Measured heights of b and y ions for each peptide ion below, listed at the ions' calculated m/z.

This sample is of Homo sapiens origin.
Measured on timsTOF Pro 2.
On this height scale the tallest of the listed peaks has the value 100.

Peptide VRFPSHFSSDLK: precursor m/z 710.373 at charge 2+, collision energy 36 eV
256.177 (40) = b(2)
260.197 (100) = y(2)
462.256 (60) = y(4)
549.288 (80) = y(5)
587.330 (75) = b(5)
724.389 (42) = b(6)
833.415 (75) = y(7)
871.457 (17) = b(7)
958.489 (75) = b(8)
1017.500 (85) = y(9)
1160.548 (32) = b(10)
1273.632 (80) = b(11)

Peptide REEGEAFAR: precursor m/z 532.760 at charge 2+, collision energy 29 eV
393.224 (8) = y(3)
415.194 (40) = b(3)
464.262 (100) = y(4)
601.258 (37) = b(5)
650.326 (24) = y(6)
672.295 (44) = b(6)
779.368 (55) = y(7)
819.363 (55) = b(7)
890.400 (7) = b(8)
908.411 (52) = y(8)

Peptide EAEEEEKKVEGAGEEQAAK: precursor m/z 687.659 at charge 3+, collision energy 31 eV
330.130 (20) = b(3)
536.761 (61) = b(9)++
544.765 (70) = y(11)++
546.288 (40) = y(5)
588.215 (68) = b(5)
601.283 (100) = b(10)++
672.859 (40) = y(13)++
675.331 (34) = y(6)
693.823 (46) = b(13)++
717.257 (25) = b(6)
732.352 (49) = y(7)
737.381 (80) = y(14)++
801.902 (36) = y(15)++
803.389 (32) = y(8)
822.865 (35) = b(15)++
860.411 (20) = y(9)
866.423 (60) = y(16)++
930.945 (60) = y(17)++
957.932 (51) = b(18)++
966.463 (68) = y(18)++
989.453 (35) = y(10)
1088.522 (21) = y(11)

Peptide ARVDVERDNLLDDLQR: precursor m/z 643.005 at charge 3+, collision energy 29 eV
416.262 (72) = y(3)
442.241 (40) = b(4)
471.244 (68) = b(8)++
528.265 (64) = b(9)++
531.289 (18) = y(4)
541.309 (21) = b(5)
584.807 (47) = b(10)++
629.331 (100) = y(10)++
641.349 (42) = b(11)++
646.315 (32) = y(5)
670.352 (48) = b(6)
698.863 (48) = b(12)++
743.386 (60) = y(12)++
756.376 (70) = b(13)++
759.400 (17) = y(6)
800.900 (38) = y(13)++
812.918 (24) = b(14)++
850.434 (58) = y(14)++
876.947 (35) = b(15)++
986.527 (30) = y(8)
1101.553 (7) = y(9)